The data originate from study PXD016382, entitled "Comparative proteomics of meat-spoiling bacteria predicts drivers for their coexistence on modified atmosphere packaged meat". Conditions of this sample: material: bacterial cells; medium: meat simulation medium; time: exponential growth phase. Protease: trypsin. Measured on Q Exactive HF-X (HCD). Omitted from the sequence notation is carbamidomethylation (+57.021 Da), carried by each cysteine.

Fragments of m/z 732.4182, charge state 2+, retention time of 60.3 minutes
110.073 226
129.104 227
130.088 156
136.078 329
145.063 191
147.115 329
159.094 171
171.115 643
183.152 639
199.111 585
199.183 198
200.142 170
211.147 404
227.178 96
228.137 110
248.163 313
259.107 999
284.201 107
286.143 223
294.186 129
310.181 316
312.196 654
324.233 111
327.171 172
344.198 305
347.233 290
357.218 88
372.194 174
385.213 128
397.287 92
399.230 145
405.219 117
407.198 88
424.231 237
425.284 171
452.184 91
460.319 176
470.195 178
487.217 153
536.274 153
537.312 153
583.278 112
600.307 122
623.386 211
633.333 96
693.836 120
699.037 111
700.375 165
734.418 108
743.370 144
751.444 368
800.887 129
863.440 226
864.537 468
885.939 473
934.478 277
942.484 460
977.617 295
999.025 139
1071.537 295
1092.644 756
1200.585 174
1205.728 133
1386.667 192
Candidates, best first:
#1 SGNIDLIQYLVTK, near certain, 99%
Cleavages seen: 11 of 12
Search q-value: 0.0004
Observed mass: 1462.822 Da
Identified fragments: y1-H2O (129.10), y1-NH3 (130.09), Imm-Y (136.08), b2 (145.06), y1 (147.12), y2 (248.16), b3 (259.11), a4 (344.20), y3 (347.23), b4 (372.19), IQY internal (405.22), y4 (460.32), b5-NH3 (470.20), b5 (487.22), b6-NH3 (583.28), b6 (600.31), y5 (623.39), y6-NH3 (734.42), y6 (751.44), y7 (864.54), y8 (977.62), y9 (1092.64), y10 (1205.73)
Likely interfering peptide: TPILGLDVWEHAYYLNYK, charge 3, m/z 732.39; its peaks: b2 (199.11), y2 (310.18), b3 (312.20), b4 (425.28), y4 (537.31), y5 (700.38), y6 (863.44), y7 (934.48), y8 (1071.54), y9 (1200.59), y10 (1386.67)